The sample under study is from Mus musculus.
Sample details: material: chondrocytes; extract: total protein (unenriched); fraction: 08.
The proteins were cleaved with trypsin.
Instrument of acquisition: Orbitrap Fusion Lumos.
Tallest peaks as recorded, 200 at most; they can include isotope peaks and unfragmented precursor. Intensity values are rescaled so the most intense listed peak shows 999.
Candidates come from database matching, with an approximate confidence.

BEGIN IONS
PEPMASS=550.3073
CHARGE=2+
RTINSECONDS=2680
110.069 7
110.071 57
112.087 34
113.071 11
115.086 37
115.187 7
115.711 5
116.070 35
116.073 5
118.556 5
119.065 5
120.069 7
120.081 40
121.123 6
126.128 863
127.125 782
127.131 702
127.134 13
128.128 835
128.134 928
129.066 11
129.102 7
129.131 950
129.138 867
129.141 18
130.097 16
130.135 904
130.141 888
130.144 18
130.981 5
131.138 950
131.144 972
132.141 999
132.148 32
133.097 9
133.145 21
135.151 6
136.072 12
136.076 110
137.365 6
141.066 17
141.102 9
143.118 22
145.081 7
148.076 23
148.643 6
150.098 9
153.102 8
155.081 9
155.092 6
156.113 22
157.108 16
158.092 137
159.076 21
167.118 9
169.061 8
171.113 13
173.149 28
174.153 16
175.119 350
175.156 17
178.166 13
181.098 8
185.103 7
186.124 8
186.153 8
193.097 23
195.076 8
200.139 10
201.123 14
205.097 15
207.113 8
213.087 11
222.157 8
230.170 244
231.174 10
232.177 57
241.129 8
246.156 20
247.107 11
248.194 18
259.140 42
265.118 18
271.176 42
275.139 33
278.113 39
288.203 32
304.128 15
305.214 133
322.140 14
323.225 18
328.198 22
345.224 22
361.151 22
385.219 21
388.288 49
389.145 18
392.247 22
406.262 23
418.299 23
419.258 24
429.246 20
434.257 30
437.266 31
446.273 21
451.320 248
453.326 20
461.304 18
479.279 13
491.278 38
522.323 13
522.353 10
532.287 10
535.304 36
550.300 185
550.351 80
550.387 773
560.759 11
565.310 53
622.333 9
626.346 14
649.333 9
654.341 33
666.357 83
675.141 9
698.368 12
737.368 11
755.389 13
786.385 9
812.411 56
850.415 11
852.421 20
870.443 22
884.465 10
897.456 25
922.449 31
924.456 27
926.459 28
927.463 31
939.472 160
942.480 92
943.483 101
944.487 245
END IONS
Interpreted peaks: imm. R-NH3 at 112.087; reporter ion at 126.128; reporter ion at 127.125; reporter ion at 127.131; reporter ion at 127.134; reporter ion at 128.128; reporter ion at 128.134; reporter ion at 129.131; reporter ion at 129.138; reporter ion at 129.141; reporter ion at 130.135; reporter ion at 130.141; reporter ion at 130.144; reporter ion at 131.138; reporter ion at 131.144; reporter ion at 132.141; reporter ion at 132.148; reporter ion at 133.145; reporter ion at 135.151; imm. Y at 136.076; y1-H2O at 157.108; y1-NH3 at 158.092; y1 at 175.119; y2-NH3 at 271.176; y2 at 288.203; internal-GYT-H2O at 304.128; cleaved tag at 305.214; internal-GYT at 322.140; y3-NH3 at 328.198; y3 at 345.224; a1 at 406.262; y4-NH3 at 429.246; b1 at 434.257; y4 at 446.273; b2 at 491.278; a3 at 626.346; y6-NH3 at 649.333; b3 at 654.341; y6 at 666.357; b4 at 755.389; b5 at 812.411
Candidate: (+304.21)-EGYTGLR
Probability correct: 0.99
Chemical formula: C42[13C]7H79N11[15N]2O15; Theoretical neutral mass: 1098.5994 Da; Intensity explained: 76%; Bond coverage: 6 of 6; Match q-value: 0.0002; Protein: Laminin subunit beta-2 (Lamb2, Q61292); Neutral mass: 1098.600 Da